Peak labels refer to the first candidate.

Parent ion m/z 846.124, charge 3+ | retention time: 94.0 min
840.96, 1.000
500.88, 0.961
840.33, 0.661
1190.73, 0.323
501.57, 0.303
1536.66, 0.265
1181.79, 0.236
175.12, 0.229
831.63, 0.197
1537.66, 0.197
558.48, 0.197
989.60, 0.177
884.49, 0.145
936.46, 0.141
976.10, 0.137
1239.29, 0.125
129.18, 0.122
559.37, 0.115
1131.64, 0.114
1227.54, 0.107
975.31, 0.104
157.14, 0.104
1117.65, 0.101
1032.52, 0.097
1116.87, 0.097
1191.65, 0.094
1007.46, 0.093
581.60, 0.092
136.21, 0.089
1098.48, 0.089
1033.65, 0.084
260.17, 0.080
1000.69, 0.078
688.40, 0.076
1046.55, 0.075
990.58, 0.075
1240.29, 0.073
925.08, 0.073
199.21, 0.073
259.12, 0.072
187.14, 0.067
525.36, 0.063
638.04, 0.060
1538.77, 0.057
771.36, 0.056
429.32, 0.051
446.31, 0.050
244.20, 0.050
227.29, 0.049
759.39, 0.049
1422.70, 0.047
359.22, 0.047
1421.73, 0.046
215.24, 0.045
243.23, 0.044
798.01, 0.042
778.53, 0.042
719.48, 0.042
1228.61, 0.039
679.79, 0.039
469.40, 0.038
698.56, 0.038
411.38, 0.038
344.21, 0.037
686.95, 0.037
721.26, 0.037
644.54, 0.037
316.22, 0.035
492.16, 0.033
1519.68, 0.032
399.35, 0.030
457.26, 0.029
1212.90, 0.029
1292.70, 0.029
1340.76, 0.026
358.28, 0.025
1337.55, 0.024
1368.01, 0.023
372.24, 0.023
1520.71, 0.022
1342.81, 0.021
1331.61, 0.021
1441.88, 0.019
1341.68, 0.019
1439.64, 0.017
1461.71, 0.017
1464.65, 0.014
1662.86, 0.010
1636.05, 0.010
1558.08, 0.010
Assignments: 175.12 [y1 +R], 688.40 [y6], 1000.69 [y9 +VGR], 500.88 [y9^2+], 558.48 [y10^2+ +D], 975.31 [y18^2+], 1032.52 [y19^2+ +L], 1116.87 [y21^2+ +GL], 1190.73 [y22^2+ +F], 644.54 [b6], 936.46 [b8 +YE], 1007.46 [b9 +A], 1292.70 [b12 +ATL], 1421.73 [b13 +E], 1536.66 [b14 +D], 925.08 [b17^2+ +VGR], 157.14 [y1-H2O], 259.12 [y2-NH3], 372.24 [y3-NH3], 429.32 [y4-NH3], 884.49 [y8-NH3], 1098.48 [y10-NH3], 1227.54 [y11-NH3], 344.21 [b3-NH3], 457.26 [b4-NH3], 1519.68 [b14-NH3], 129.18 [a1], 989.60 [b18^2+ or b9-H2O], 1181.79 [b22^2+ or y22-H2O^2+], 840.33 [parent-H2O^3+], 136.21 [Y immonium], 1228.61 [y11-NH3 13C], 1422.70 [b13 13C], 1520.71 [b14-NH3 13C], 1537.66 [b14 13C]
Possible identities: {"RFGLLGYEAATLEDVGREIGLTR": 0.99}
Modified residues: none
Share of listed intensity explained: 56%
Cleavages seen: 12 of 22
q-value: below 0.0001
Order taken from the database: G3-L4, Y7-E8, A10-L12, V15-R17, E18-T22

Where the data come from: The sample was digested using trypsin. The peptide ions were fragmented by HCD; the mass spectrometer was Orbitrap Fusion. The fragment scans are low resolution (about ±0.5 m/z).